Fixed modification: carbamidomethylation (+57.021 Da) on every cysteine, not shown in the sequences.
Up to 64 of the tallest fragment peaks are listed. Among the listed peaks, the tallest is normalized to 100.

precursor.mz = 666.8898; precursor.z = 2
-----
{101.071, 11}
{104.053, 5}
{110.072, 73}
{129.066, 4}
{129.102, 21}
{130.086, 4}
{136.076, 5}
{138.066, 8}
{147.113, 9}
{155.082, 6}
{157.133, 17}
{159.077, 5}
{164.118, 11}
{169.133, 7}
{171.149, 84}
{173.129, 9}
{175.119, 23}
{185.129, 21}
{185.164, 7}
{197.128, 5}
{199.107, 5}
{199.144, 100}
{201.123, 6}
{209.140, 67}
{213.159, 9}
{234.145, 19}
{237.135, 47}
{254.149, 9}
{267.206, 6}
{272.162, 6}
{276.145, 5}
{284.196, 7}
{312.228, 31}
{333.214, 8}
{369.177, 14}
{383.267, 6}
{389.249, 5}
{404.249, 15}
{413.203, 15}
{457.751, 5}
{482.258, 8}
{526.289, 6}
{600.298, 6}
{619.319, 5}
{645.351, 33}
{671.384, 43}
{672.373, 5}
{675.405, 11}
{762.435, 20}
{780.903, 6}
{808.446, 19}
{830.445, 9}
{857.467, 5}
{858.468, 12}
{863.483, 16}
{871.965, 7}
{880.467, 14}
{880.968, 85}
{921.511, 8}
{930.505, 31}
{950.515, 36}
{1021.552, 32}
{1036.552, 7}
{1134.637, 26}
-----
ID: VVLASTSGTIAVSK
Match confidence: almost certain
Modified residues: none
Molecular formula: C58H105N15O20
Monoisotopic mass: 1331.7660 Da
Precursor error: -0.7 ppm
Intensity explained: 39%
Protein's organism: Myxococcus xanthus
Order not shown by the fragments: G8-I10
Fragment ions:
b2	199.144
a2	171.149
y10	950.515
y11	1021.552
b3	312.228
y12	1134.637
y1-H2O	129.102
y8	762.435
y2	234.145
y9	863.483
y4	404.249
y7	675.405
y1	147.113
int. LAS-H2O	254.149
y3	333.214
int. VLA	284.196
b4	383.267
int. LAS	272.162
y1-NH3	130.086

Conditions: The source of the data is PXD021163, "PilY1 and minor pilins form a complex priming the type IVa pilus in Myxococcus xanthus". The sample was obtained from Myxococcus xanthus DK 1622. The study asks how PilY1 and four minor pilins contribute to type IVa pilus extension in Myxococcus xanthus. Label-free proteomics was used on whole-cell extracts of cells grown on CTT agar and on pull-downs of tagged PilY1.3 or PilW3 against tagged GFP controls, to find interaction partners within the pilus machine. Recorded for this sample: strain: DK1622 derivative. The digestion used trypsin. MS used: Q Exactive.